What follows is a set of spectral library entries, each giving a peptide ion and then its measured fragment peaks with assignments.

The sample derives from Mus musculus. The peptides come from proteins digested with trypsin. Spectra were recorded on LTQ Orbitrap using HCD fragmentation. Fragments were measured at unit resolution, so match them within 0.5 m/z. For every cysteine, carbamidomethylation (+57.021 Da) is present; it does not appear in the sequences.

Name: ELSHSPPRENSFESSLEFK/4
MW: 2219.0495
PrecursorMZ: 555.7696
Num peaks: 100
147.17 16 y1
148.00 5
173.21 11
175.09 8
197.16 8
199.12 5
215.21 13 a2
225.21 18 b2-18
243.11 13 b2
249.15 6
268.75 6
270.17 7
276.18 8 y2-18
277.19 7
294.21 57 y2
295.18 11
312.10 6
330.27 10 b3
381.38 7
399.25 5
400.23 9
400.77 5
405.29 27 y3-18
406.12 17
406.52 5
406.84 5
417.18 7
421.23 9
423.29 28 y3
424.25 6 y3 isotope
449.23 14 b4-18
453.40 5
467.27 7 b4
508.28 11 b9-18^2
518.31 6
519.27 6
528.32 5
536.32 71 y4
537.29 21
538.31 9
546.28 5
565.30 30 b10-18^2
565.79 22
566.27 9
574.30 13 b10^2
574.75 6
590.76 6
594.32 5 y10^2
594.83 20
595.43 10
599.82 20
600.33 27
600.93 9
603.91 9
605.36 6 y5-18
608.85 95 b11-18^2
609.36 57
609.83 24
617.82 51 b11^2
618.36 42
618.88 12
623.41 37 y5
624.23 6 y5 isotope
653.43 5
659.79 5
660.48 6
663.40 6
668.31 11
668.83 14
669.51 6
673.30 10
673.77 13
674.34 8
677.39 13
677.79 6
681.45 10
682.30 27
682.94 19
691.35 15 b12^2
691.83 11
692.42 10
710.43 100 y6
711.45 34 y6 isotope
712.36 7
746.88 12 b13-18^2
747.39 16
755.90 8 b13^2
756.40 10
768.40 10
800.32 6
821.46 27 y7-18
822.37 7 y7-18 isotope
825.00 7
828.43 7
833.84 7
834.30 8
839.49 51 y7
840.43 17 y7 isotope
957.42 8
1044.44 6
Assignment confidence: 99%

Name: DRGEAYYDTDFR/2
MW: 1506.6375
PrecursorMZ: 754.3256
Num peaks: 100
126.11 7
129.18 6
130.11 2
131.08 2
136.23 2 Y immonium
158.06 4 y1-17
159.12 3
171.05 2
175.14 14 y1
185.25 2
186.15 2
190.08 3
199.11 2
204.14 5
213.14 3
230.99 2
232.20 2
241.11 3
242.17 2
255.18 7 b2-17
258.09 3
260.13 3
262.10 2
272.17 8 b2
284.32 2
295.11 2
305.12 6
306.14 3
312.11 2 b3-17
322.18 100 y2
322.71 2
323.24 14
332.07 2
342.13 2
343.15 5
364.15 2
368.87 2
421.28 2
437.38 2
442.23 2
457.21 2
458.23 3 b4
459.31 3
485.17 3
489.11 2
503.43 2
512.44 2
515.32 2
538.31 15 y4
539.32 7 y4 isotope
543.19 4
558.40 2
565.46 2
653.38 4 y5
657.44 2
688.40 3
688.90 2
692.35 5 b6
696.77 12
697.21 16 y11^2
702.49 2
705.35 2
722.47 2
727.32 2
733.31 2
737.28 5
745.32 5
745.83 5
748.76 2
804.41 2
816.27 3 y6
855.39 3 b7
891.46 2
898.36 2
949.26 2
970.40 16 b8
970.82 4
971.48 9
979.39 4 y7
1050.45 5 y8
1051.50 3 y8 isotope
1057.66 2
1058.50 4
1059.43 4
1060.49 2
1071.40 8 b9
1114.53 3
1139.47 5
1140.68 3
1141.71 4
1142.60 3
1151.44 2
1158.60 4
1168.56 2 b10-18
1169.52 2
1186.52 61 b10
1187.51 24 b10 isotope
1236.55 7 y10
1237.63 2 y10 isotope
1256.83 2
Assignment confidence: 99%

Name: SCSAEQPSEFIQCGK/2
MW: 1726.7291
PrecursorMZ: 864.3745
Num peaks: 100
136.14 7
138.15 32
147.11 8 y1
149.08 10
157.03 7
159.14 7
168.04 11
169.07 8
175.04 7
184.15 5
185.14 7
186.16 10 y2-18
187.07 7
201.12 8
204.20 10 y2
205.04 12
213.18 8
216.20 6
217.10 10
220.04 6 a2
226.21 13
234.12 6
240.15 10
244.16 21
248.12 28 b2
258.14 14
286.27 7
288.18 12
297.02 5
301.03 7
317.11 21 b3-18
329.20 7
335.17 18 b3
364.12 25 y3
365.06 8 y3 isotope
371.15 5
378.24 6 a4
388.24 21 b4-18
389.16 8
398.10 8
406.18 7 b4
416.16 8
426.28 6
444.34 9
448.08 11
461.31 9
465.13 6
471.32 7
472.26 6
472.78 6
474.22 9 y4-18
475.12 12 y4-17
477.29 6
484.19 6
492.24 29 y4
517.11 8 b5-18
535.15 19 b5
546.24 6
588.27 6
605.47 10 y5
606.61 8
627.44 10
633.22 9
664.40 6
702.37 11
719.29 8
752.31 13 y6
753.37 7 y6 isotope
795.38 6
803.71 5
808.27 6
818.60 6
828.38 5
835.55 8
836.51 6
846.36 12
860.33 6
881.60 7
968.43 7 y8
1047.56 8 y9-18
1050.46 13
1065.56 100 y9
1066.03 10
1066.57 47
1137.66 6
1157.51 6
1158.52 9
1176.58 14 y10-17
1177.76 5 y10-17 isotope
1203.27 5
1241.53 5
1246.64 6
1247.44 7
1322.58 5 y11
1323.58 6
1360.66 14
1361.70 33
1362.70 32
1393.68 9 y12
1431.63 6
Assignment confidence: 99%

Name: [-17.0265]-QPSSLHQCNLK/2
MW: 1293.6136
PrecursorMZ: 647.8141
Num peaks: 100
113.20 8
119.11 9
129.05 100 y1-18
130.11 32
131.10 65
143.12 9
147.11 52 y1
149.08 46
157.04 27
167.10 11
169.06 9
171.12 9
173.06 8
175.09 30
185.12 19
187.10 18
200.16 13
201.15 15
203.12 18
205.06 33
209.09 28 b2
210.06 17
213.09 9
215.29 8
221.13 19
223.11 39
231.24 9
240.16 13
241.15 9
244.15 9
249.12 13
258.11 14
259.14 41
260.08 14
261.09 15
262.18 11
266.24 10
275.13 12
276.14 21
277.21 22
279.14 20 b3-17
284.16 13
297.18 24
302.16 23
315.12 11
325.11 8
329.21 10
335.12 11
347.24 21
353.14 12
355.19 22 a4
365.18 17 b4-18
369.23 10
371.16 9
371.76 10
373.15 11
383.21 25 b4
386.39 8
400.29 25 y6^2
401.24 11
410.18 9
414.39 8
425.23 12
426.26 11
428.09 10
435.18 9
436.22 8
443.31 13
447.22 8
448.24 44
450.23 9
474.38 10
501.50 11
502.25 10
534.33 16 y4
582.69 9
586.41 10
603.07 12
604.26 15
619.29 8
625.27 12
629.22 27
629.69 10
630.35 49
633.40 32 b6
634.38 11 b6 isotope
638.80 18 precursor-18^2
639.20 21
645.29 11 y5-17
662.36 22 y5
761.36 15 b7
782.36 12 y6-17
799.35 21 y6
799.69 13
800.39 10
921.38 9 b8
1035.58 18
1036.46 11
1148.54 17 b10
1149.62 14 b10 isotope
Assignment confidence: 99%